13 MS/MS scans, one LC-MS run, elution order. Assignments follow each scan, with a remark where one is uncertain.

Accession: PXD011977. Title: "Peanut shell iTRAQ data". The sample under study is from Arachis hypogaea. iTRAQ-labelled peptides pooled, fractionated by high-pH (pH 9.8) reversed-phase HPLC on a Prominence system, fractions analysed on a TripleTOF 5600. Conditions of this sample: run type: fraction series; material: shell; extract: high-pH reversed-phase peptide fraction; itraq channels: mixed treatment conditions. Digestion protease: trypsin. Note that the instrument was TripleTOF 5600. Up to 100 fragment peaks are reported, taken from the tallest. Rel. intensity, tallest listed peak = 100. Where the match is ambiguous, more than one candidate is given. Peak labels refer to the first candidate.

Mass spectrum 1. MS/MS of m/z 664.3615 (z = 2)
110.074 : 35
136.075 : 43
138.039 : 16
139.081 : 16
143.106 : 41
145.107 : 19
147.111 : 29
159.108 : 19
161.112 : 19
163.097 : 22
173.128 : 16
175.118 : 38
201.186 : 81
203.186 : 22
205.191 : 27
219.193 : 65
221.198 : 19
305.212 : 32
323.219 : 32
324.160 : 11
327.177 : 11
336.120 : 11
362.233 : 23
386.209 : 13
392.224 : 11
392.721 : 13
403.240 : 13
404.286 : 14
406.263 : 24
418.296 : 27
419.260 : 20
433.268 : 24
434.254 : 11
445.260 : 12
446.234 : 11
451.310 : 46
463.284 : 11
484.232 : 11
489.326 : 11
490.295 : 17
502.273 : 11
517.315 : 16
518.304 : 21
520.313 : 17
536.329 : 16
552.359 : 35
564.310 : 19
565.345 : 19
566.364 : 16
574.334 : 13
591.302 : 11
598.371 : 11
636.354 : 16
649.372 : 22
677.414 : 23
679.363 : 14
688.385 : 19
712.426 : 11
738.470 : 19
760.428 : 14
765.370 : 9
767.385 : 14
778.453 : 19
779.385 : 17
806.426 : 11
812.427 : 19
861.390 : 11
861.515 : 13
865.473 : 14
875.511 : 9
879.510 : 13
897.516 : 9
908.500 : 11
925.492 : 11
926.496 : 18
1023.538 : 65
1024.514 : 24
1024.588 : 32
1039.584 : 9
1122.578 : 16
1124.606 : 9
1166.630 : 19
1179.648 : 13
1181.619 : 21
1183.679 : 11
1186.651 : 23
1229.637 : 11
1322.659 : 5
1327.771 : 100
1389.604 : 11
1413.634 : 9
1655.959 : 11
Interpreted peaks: y1 (175.12), y3 (403.24), y5 (679.36), y6 (778.45), y7 (865.47), b1 (362.23), b2 (463.28), b4 (649.37), b5 (812.43), b7 (1024.59), y3-17 (386.21), y6-18 (760.43), b2-18 (445.26), immonium Y (136.08), tag ion (305.21)
Top candidate: [iTRAQ8plex]-GTSVYLVER [0.95]

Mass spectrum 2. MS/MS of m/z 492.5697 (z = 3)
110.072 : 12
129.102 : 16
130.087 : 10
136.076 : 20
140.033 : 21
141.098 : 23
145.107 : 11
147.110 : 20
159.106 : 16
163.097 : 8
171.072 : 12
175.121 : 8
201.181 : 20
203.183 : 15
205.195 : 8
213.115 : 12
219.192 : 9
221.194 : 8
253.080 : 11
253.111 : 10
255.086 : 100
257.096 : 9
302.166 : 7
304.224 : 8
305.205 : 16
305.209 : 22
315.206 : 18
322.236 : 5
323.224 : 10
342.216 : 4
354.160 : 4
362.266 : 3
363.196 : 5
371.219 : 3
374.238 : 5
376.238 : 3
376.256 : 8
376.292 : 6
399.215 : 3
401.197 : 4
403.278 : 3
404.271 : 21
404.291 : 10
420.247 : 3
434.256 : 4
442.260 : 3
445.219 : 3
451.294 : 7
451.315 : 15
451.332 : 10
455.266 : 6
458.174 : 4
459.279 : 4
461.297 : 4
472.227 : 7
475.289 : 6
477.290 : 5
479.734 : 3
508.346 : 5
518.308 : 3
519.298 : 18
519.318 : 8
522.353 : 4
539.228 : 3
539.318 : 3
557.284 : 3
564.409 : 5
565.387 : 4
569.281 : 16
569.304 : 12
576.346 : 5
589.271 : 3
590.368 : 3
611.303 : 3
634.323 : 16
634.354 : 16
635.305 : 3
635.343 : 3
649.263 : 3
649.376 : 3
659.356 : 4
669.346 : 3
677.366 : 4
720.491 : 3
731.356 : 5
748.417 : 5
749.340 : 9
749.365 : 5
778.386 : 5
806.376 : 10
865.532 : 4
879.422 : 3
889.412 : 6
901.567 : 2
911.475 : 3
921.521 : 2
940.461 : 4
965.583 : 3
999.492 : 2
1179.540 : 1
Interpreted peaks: no ion series assigned
Top candidate: unidentified

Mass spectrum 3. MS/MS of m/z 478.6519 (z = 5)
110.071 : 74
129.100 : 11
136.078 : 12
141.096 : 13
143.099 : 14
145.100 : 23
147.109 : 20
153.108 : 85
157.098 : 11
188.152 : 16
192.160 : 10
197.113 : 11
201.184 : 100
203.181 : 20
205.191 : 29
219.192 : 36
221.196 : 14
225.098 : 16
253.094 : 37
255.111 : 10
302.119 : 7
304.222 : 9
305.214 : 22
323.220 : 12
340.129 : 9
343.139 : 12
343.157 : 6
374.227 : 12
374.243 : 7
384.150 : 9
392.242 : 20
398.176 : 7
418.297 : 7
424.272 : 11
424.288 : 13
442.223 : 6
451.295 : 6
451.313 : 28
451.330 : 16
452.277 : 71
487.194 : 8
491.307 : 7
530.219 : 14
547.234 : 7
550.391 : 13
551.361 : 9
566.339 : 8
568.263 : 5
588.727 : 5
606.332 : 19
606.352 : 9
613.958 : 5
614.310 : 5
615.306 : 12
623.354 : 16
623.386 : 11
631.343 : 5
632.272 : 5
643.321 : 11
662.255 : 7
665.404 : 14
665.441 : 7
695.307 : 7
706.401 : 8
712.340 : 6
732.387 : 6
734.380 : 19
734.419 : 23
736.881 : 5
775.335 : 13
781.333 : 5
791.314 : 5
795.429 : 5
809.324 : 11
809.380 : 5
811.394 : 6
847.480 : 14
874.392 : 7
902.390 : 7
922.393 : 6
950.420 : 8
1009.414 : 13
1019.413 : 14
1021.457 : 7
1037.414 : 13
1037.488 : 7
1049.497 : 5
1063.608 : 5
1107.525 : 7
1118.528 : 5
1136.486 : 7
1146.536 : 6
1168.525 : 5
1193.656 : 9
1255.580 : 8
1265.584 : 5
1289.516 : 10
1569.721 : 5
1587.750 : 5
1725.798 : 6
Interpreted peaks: y1 (451.31), y2 (550.39), y3 (665.40), y11 (1725.80), b1 (452.28), b2 (551.36), b7 (1193.66), b10 (1587.75), b12^3 (613.96), b10-18 (1569.72), a1 (424.29), immonium H (110.07), tag ion (305.21)
Top candidate: [iTRAQ8plex]-FVIDREEC[Carbamidomethyl]FSHDVK[iTRAQ8plex] [0.99]

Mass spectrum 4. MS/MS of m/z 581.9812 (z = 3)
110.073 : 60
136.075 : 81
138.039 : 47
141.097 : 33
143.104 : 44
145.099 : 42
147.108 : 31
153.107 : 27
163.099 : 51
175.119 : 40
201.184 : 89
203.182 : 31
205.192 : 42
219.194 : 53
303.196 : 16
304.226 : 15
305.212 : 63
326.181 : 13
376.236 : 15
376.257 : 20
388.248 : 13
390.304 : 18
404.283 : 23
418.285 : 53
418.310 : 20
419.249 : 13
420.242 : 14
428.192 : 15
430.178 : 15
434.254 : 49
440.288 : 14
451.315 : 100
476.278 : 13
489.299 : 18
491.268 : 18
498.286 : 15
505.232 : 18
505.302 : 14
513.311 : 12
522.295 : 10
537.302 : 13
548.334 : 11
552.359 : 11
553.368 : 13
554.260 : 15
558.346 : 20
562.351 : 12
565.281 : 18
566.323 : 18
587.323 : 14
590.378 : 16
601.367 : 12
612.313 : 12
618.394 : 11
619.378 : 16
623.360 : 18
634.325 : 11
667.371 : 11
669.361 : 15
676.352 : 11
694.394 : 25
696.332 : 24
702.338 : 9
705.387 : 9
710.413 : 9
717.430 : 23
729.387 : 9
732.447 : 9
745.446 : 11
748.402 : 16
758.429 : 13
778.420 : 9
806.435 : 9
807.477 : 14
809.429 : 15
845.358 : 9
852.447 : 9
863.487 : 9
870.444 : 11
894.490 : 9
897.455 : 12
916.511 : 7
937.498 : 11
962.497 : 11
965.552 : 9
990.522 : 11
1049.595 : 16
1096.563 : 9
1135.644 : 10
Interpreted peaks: y1 (451.32), y3 (694.39), y4 (807.48), b1 (434.25), b2 (565.28), b3 (696.33), b4 (809.43), b5 (937.50), y2-17 (562.35), a2 (537.30), tag ion (305.21)
Top candidate: [iTRAQ8plex]-EMMIQIDQK[iTRAQ8plex] [0.90]

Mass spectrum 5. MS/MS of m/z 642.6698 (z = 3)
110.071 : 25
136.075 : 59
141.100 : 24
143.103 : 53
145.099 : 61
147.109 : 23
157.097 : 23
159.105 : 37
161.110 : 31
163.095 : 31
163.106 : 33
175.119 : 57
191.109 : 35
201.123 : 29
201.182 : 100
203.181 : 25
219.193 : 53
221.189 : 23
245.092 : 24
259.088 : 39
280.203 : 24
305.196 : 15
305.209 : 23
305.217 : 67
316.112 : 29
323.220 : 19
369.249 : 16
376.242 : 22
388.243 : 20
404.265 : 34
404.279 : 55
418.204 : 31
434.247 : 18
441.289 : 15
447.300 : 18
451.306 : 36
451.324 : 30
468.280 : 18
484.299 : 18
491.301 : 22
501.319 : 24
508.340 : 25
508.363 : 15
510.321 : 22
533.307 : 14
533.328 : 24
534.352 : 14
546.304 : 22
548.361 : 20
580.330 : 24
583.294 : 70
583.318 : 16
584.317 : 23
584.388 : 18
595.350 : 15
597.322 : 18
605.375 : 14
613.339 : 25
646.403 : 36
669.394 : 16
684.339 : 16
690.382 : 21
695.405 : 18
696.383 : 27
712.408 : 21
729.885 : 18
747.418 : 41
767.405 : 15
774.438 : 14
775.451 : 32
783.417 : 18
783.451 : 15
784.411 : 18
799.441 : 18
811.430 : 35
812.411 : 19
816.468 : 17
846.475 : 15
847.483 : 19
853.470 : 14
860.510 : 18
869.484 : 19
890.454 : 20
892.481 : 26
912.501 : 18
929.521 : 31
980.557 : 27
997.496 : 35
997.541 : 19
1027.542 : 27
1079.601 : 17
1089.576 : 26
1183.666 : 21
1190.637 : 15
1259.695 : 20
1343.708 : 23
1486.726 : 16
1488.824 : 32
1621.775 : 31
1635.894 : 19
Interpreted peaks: y1 (175.12), y3 (388.24), y4 (501.32), y8 (929.52), y12 (1343.71), y13^2 (729.89), b1 (468.28), b2 (583.29), b3 (696.38), b4 (783.42), b6 (997.50), y4-17 (484.30), y5-17 (613.34), y6-17 (712.41), y7-17 (783.45), y8-17 (912.50), y9-17 (1027.54), immonium Y (136.08), tag ion (305.21), b4+i (784.41)
Top candidate: [iTRAQ8plex]-YDLSVDEAVELGRR [0.99]

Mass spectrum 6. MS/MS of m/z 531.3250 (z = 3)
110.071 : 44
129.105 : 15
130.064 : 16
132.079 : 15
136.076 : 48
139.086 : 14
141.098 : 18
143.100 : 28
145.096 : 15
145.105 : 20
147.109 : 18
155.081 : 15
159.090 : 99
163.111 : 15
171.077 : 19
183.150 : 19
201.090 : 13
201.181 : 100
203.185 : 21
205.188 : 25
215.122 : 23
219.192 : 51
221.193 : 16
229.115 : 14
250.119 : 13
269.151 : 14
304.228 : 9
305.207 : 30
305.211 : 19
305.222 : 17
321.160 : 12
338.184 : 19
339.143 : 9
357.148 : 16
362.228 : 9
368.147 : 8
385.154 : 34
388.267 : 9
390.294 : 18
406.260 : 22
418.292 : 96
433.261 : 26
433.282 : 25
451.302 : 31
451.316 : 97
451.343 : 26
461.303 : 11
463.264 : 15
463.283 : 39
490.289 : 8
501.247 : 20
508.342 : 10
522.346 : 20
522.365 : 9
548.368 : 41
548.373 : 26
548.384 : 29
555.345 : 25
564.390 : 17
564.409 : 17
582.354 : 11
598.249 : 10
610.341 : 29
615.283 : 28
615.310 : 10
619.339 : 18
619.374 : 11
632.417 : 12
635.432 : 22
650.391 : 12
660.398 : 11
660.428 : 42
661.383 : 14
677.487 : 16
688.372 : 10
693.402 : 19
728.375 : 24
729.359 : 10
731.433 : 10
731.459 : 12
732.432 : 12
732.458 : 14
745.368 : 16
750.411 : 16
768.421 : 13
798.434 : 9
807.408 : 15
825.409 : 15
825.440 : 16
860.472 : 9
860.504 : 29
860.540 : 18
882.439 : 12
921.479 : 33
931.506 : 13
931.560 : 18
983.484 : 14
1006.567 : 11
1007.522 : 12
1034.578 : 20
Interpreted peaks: y1 (451.32), y2 (548.37), b1 (418.29), b3 (660.43), b4 (731.46), b5 (860.50), b6 (931.56), a1 (390.29), a3 (632.42), tag ion (305.21)
Top candidate: [iTRAQ8plex]-ILEAEALPK[iTRAQ8plex] [0.95]
Further peaks fit a co-eluting peptide: [iTRAQ8plex]-TGFTGPLNYYR, charge 3, m/z 531.61; its peaks: y2 (338.18), b2 (463.28), y3 (501.25), y4 (615.28), y5 (728.38), b5 (768.42), y7 (882.44), y8 (983.48)

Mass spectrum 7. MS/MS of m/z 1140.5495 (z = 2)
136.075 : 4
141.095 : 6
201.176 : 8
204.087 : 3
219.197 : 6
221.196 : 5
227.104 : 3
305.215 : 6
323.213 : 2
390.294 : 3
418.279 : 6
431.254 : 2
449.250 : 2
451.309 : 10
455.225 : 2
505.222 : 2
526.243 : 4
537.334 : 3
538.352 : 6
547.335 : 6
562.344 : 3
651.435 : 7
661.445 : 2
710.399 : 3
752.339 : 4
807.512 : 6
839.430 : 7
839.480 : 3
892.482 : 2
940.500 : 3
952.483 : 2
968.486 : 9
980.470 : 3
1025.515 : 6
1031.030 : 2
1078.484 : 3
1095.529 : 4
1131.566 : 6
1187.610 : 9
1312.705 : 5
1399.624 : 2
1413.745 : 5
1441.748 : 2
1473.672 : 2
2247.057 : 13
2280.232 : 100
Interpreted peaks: no ion series assigned
Top candidate: none found

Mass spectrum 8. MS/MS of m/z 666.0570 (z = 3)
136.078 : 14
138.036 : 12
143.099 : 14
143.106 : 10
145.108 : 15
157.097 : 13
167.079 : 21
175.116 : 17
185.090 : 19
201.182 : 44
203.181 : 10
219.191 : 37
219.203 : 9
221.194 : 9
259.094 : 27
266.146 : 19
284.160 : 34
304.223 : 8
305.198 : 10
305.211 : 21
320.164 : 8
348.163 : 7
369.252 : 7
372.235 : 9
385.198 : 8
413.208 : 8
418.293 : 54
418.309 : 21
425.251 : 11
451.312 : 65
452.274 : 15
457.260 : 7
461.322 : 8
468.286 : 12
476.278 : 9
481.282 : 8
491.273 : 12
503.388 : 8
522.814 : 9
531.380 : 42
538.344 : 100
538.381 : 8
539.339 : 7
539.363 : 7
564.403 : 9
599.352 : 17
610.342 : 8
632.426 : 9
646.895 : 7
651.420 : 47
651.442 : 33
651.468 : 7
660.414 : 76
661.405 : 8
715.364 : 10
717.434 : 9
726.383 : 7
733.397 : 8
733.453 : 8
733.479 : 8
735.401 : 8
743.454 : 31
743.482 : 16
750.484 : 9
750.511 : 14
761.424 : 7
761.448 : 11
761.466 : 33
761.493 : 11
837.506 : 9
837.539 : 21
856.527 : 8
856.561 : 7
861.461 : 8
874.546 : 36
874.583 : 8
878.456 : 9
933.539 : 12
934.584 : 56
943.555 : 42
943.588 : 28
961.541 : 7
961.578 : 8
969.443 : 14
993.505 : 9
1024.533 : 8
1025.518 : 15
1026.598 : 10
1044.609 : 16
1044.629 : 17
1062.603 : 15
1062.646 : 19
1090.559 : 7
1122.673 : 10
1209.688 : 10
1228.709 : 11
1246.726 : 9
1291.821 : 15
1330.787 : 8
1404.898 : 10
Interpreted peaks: y1 (451.31), y2 (538.34), y3 (651.44), y4 (750.51), y5 (837.54), y6 (934.58), y8 (1122.67), y11^2 (733.40), b1 (418.29), b2 (531.38), b3 (660.41), b4 (761.47), b5 (874.55), b6 (961.58), b7 (1062.65), b9 (1246.73), y4-17 (733.48), b4-18 (743.45), b5-18 (856.56), b6-18 (943.59), b7-18 (1044.63), b9-18 (1228.71), a2 (503.39), a3 (632.43), int(PS-28) (157.10), int(PS-18) (167.08), int(PS) (185.09), int(PSV-18) (266.15), int(PSV) (284.16), int(IETL) (457.26), tag ion (305.21), y2+i (539.34)
Top candidate: [iTRAQ8plex]-LIETLSTPSVLSK[iTRAQ8plex] [0.99]

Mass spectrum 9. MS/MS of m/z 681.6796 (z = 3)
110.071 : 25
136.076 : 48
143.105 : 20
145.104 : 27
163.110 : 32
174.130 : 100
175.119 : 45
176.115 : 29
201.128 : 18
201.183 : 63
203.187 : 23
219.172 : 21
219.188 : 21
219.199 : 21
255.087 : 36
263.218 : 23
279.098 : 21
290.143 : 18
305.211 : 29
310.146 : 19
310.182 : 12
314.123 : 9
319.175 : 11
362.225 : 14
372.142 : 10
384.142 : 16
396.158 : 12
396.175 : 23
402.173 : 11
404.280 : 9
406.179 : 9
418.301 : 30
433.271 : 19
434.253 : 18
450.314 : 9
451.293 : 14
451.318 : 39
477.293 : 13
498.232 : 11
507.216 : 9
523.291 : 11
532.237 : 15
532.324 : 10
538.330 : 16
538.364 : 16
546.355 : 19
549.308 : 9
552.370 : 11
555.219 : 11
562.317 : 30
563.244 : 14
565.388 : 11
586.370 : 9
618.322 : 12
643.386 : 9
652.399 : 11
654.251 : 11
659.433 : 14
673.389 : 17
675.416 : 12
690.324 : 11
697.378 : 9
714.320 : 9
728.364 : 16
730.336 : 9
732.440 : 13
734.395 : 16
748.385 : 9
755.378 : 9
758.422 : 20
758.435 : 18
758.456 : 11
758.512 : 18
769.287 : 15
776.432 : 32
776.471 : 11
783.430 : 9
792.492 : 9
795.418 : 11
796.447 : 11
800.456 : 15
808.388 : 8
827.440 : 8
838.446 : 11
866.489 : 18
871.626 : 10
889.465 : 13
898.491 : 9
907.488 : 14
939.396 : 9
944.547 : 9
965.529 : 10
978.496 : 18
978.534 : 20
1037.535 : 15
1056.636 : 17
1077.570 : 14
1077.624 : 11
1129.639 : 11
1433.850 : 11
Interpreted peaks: no ion series assigned
Top candidate: none found

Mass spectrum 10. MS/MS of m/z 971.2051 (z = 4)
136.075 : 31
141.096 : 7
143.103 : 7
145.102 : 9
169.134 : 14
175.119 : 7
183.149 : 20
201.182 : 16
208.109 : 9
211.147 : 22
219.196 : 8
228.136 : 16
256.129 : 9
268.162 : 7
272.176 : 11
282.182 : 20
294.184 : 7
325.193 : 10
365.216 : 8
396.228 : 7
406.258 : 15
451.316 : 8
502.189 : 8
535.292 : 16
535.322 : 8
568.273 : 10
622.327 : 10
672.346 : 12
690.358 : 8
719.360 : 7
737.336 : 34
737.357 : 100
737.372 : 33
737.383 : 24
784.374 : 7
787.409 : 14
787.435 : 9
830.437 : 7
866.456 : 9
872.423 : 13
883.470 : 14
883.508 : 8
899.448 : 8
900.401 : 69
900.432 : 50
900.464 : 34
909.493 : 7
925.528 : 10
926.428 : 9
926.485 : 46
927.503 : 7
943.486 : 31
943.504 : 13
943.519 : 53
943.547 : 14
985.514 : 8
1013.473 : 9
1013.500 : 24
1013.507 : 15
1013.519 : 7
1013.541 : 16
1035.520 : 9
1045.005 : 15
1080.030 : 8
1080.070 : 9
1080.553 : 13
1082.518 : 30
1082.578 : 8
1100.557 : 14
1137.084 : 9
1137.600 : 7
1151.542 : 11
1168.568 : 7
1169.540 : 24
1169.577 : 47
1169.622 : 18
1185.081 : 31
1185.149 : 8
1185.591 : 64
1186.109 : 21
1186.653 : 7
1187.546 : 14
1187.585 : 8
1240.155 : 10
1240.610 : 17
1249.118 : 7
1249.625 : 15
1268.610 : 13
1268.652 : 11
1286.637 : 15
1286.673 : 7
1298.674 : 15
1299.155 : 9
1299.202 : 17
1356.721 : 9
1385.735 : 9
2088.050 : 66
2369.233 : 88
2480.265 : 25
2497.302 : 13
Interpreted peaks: no ion series assigned
Top candidate: no confident match

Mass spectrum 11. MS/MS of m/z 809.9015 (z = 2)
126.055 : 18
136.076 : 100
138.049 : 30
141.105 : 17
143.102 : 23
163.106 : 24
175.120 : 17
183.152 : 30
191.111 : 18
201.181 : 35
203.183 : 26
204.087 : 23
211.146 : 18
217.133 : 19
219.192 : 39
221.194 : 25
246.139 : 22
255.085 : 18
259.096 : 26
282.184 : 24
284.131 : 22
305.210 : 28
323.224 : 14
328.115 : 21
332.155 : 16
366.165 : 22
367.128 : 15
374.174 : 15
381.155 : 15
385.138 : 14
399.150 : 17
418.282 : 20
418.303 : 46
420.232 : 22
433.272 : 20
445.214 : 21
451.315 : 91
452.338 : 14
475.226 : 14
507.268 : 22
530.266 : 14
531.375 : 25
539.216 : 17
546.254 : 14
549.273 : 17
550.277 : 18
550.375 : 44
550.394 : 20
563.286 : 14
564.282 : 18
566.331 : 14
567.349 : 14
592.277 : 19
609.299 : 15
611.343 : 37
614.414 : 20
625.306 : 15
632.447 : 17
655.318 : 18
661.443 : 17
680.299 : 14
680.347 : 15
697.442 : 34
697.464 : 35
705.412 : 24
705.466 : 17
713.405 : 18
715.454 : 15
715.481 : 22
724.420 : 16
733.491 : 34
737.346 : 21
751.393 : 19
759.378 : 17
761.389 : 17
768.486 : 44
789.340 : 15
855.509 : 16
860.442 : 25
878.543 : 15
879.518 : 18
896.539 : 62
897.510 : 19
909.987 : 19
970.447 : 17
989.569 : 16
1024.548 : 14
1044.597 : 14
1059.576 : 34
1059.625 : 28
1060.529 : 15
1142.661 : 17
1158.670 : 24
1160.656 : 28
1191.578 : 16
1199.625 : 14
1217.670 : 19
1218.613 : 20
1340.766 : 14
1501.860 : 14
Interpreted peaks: no ion series assigned
Top candidate: unknown

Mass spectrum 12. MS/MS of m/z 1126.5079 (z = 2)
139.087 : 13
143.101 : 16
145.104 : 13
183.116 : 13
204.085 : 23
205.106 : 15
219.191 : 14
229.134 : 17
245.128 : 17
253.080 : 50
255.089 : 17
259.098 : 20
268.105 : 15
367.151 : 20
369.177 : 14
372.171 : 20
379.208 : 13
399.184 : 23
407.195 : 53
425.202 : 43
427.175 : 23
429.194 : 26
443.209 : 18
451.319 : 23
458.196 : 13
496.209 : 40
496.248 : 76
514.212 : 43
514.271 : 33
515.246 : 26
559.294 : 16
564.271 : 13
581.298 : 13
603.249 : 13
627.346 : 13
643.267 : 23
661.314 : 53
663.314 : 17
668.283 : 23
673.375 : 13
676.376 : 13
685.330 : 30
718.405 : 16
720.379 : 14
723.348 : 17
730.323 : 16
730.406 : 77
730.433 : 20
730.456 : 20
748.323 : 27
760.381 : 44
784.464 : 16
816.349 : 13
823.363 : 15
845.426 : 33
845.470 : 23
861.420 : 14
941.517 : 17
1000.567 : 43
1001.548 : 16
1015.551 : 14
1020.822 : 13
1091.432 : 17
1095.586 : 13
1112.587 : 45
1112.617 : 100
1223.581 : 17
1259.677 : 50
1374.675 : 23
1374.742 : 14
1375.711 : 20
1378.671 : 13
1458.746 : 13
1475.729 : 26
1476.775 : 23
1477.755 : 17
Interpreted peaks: no ion series assigned
Top candidate: unassigned

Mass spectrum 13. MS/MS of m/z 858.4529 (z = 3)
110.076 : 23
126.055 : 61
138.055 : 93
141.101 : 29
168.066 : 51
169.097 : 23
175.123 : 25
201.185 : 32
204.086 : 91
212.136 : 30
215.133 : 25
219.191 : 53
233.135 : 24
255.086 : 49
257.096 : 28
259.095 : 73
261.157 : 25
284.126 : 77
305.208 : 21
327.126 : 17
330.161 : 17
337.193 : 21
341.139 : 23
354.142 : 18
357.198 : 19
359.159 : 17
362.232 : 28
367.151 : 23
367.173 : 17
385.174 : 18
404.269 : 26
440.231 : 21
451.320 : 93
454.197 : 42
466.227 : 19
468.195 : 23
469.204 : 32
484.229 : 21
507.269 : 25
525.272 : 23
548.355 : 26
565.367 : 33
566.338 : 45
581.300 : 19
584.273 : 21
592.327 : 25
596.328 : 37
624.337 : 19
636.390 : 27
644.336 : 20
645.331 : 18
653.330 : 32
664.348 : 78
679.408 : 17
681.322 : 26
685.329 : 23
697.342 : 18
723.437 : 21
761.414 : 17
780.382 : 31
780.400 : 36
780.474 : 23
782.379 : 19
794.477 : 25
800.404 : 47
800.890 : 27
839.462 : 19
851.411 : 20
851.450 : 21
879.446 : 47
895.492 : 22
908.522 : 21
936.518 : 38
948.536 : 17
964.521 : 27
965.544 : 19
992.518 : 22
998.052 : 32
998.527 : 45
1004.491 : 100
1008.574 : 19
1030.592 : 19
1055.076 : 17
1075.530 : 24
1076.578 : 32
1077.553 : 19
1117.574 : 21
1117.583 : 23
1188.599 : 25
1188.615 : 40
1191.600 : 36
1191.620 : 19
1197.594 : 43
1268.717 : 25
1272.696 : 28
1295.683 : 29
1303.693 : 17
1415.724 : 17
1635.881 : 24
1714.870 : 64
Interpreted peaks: no ion series assigned
Top candidate: no confident match